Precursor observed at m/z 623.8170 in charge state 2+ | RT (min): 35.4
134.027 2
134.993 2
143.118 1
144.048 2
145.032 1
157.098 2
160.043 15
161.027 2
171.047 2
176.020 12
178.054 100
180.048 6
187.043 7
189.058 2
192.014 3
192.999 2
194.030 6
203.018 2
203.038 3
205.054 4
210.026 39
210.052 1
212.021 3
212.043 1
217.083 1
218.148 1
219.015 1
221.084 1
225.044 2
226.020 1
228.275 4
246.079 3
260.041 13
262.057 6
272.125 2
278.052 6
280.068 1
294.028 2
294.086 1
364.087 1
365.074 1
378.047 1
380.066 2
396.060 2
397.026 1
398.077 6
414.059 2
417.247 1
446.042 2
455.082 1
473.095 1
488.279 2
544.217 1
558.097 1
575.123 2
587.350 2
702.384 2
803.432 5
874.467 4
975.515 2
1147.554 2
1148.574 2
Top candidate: VGDTATDVAQAAK (strong, 90%)
PTMs: none
Monoisotopic mass: 1245.6201 Da
Precursor error: -0.5 ppm
Matched intensity: 8%
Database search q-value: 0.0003
Measured neutral mass: 1245.619 Da
Marked peaks:
* 803.432 = y8
* 874.467 = y9
* 1147.554 = y12
* 702.384 = y7
* 272.125 = b3
* 157.098 = b2
* 488.279 = y5
* 587.350 = y6
* 975.515 = y10
* 417.247 = y4
* 218.148 = y2

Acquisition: In terms of species, the sample is from Temnothorax nylanderi. The study asks how the cestode Anomotaenia brevis changes its ant intermediate host Temnothorax nylanderi, which lives longer and changes behaviour and colour when infected. Haemolymph proteomes of infected ants and uninfected ants were compared to find parasite-secreted proteins and shifts in host proteins. For digestion, trypsin was used. For these measurements the instrument was Q Exactive HF and fragmentation was done by HCD.